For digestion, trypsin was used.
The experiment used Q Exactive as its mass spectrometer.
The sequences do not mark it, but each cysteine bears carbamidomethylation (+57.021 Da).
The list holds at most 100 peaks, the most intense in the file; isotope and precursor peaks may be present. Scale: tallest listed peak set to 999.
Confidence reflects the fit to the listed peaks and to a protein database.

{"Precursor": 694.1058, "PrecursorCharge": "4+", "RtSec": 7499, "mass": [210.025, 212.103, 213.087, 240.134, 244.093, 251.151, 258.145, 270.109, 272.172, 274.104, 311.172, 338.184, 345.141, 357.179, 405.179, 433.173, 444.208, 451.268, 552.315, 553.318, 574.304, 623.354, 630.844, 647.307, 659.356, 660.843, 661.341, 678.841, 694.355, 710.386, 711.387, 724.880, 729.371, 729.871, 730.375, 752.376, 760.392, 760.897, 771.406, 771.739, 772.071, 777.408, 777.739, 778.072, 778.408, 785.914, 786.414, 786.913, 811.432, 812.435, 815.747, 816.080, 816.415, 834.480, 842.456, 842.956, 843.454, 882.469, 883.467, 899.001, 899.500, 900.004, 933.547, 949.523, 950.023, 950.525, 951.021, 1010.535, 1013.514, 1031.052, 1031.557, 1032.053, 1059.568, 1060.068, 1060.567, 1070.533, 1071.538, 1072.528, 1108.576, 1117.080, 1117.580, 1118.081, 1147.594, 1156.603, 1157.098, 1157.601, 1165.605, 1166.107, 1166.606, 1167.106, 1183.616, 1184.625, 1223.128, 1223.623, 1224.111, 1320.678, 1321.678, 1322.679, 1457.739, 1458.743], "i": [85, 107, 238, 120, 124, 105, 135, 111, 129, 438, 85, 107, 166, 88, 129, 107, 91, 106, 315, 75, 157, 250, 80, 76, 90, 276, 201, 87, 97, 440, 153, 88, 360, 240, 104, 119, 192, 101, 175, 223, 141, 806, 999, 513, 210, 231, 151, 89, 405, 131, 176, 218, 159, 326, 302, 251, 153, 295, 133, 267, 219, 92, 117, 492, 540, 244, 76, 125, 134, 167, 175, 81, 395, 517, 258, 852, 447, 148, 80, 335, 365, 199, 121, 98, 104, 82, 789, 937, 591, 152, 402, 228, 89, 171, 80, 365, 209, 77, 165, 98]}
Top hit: VASADPDGYTLLLHHIGMATSATLYR
Est. probability: 99%
Explained intensity: 86%
Observed mass: 2772.394 Da
Order not shown by the fragments: V1-S3, Y25-R26
Peak identities: 777.739 (y21+++ isotope), 1166.107 (y21++ isotope), 1070.533 (y10), 777.408 (y21+++), 1165.605 (y21++), 1166.606 (y21++ 2nd isotope), 950.023 (y17++ isotope), 1060.068 (y19++ isotope), 778.072 (y21+++ 2nd isotope), 949.523 (y17++), 1071.538 (y10 isotope), 710.386 (y6), 274.104 (int(SAD)), 811.432 (y7), 1183.616 (y11), 1059.568 (y19++), 1117.580 (y20++ isotope), 1320.678 (y12), 729.371 (y13++), 1117.080 (y20++), 552.315 (y4), 842.456 (y15++), 882.469 (y8), 660.843 (y12++), 899.001 (y16++), 1060.567 (y19++ 2nd isotope), 842.956 (y15++ isotope), 623.354 (y5), 950.525 (y17++ 2nd isotope), 729.871 (y13++ isotope), 213.087 (int(DP)), 785.914 (y14++), 1184.625 (y11 isotope), 899.500 (y16++ isotope), 816.080 (y22+++ isotope), 778.408 (y21+++ 3rd isotope), 1321.678 (y12 isotope), 661.341 (y12++ isotope), 1118.081 (y20++ 2nd isotope), 815.747 (y22+++), 1031.557 (y18++ isotope), 1223.623 (y22++ isotope), 1031.052 (y18++), 345.141 (int(ASAD)), 1457.739 (y13), 816.415 (y22+++ 2nd isotope), 711.387 (y6 isotope), 843.454 (y15++ 2nd isotope), 1167.106 (y21++ 3rd isotope), 786.414 (y14++ isotope), 258.145 (b3), 1013.514 (y9), 883.467 (y8 isotope), 812.435 (y7 isotope), 240.134 (b3-H2O), 270.109 (int(PDG)), 338.184 (y2), 433.173 (int(PDGY)), 451.268 (y3), 251.151 (int(LH)), 1157.098 (y21-H2O++ isotope), 730.375 (y13++ 2nd isotope), 1156.603 (y21-H2O++), 1458.743 (y13 isotope), 900.004 (y16++ 2nd isotope), 444.208 (b5), 786.913 (y14++ 2nd isotope), 1223.128 (y22++), 311.172 (b4-H2O), 1157.601 (y21-H2O++ 2nd isotope), 1032.053 (y18++ 2nd isotope), 1108.576 (y20-NH3++), 1322.679 (y12 2nd isotope), 647.307 (int(PDGYTL)), 951.021 (y17++ 3rd isotope), 553.318 (y4 isotope)